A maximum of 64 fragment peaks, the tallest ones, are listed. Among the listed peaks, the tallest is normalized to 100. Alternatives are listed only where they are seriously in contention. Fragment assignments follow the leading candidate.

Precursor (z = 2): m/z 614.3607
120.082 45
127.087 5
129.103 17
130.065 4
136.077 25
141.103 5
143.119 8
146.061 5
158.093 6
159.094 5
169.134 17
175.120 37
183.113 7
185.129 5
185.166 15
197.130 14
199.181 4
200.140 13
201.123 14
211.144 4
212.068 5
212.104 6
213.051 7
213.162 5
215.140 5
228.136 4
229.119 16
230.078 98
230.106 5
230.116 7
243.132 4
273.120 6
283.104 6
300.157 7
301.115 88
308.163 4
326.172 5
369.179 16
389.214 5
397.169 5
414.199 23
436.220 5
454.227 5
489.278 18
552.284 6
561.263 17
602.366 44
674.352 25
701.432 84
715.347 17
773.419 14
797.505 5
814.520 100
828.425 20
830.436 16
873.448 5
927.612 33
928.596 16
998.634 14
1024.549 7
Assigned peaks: y1 (175.12) | y4 (489.28) | y5 (602.37) | y6 (701.43) | y7 (814.52) | y8 (927.61) | y9 (998.63) | b2 (230.08) | b3 (301.12) | b4 (414.20) | y1-NH3 (158.09) | b2-H2O (212.07) | b2-NH3 (213.05) | b3-H2O (283.10) | b4-NH3 (397.17) | a3 (273.12) | internal SL-H2O (183.11) | internal AL (185.13) | internal LV-CO (185.17) | internal LN-CO (200.14) | internal SL (201.12) | internal LV (213.16) | internal LN (228.14)
Sequence: DNALLVLNSLR, 0.99
Precursor error: +7.0 ppm
Intensity explained: 62%
Cleavages seen: 7 of 10
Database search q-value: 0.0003
Source protein: Pentatricopeptide repeat-containing protein At5g46580, chloroplastic (At5g46580, Q9LS25)
Residues: 154-164
Neutral mass: 1226.707 Da
Order not shown by the fragments: D1-N2, N8-L10

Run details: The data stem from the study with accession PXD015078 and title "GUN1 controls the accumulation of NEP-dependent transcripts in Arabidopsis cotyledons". The specimen is from Arabidopsis thaliana. Experimental condition: strain: Col-0; genotype: wild type; material: seedlings (cotyledons); treatment: none (no lincomycin); time: 6 days after sowing; extract: soluble protein fraction. The sample was digested using trypsin. Note that the instrument was Q Exactive.